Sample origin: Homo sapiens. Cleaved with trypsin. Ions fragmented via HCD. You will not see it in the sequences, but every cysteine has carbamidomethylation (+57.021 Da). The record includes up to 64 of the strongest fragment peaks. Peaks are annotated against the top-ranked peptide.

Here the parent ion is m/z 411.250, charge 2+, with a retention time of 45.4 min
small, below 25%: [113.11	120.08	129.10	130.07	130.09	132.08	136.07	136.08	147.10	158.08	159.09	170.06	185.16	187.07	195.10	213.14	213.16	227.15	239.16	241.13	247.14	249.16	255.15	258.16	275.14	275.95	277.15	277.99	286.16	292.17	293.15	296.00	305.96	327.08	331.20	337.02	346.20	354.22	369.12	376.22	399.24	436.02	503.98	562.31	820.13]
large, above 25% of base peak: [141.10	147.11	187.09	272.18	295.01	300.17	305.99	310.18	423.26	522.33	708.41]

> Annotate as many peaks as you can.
{"y1-H2O": 129.10, "y1-NH3": 130.09, "imm(Y)": 136.08, "y1": 147.11, "imm(W)": 159.09, "internal VL-CO": 185.16, "internal VL": 213.16, "internal LY-CO": 249.16, "internal WV-CO": 258.16, "a2": 272.18, "internal LY": 277.15, "internal WV": 286.16, "y2-H2O": 292.17, "y2-NH3": 293.15, "b2": 300.17, "y2": 310.18, "y5-NH3++": 346.20, "internal VLY": 376.22, "b3": 399.24, "y3": 423.26, "y4": 522.33, "y5": 708.41}

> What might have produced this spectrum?
1) LWVLYK: 99%

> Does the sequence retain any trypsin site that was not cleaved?
No.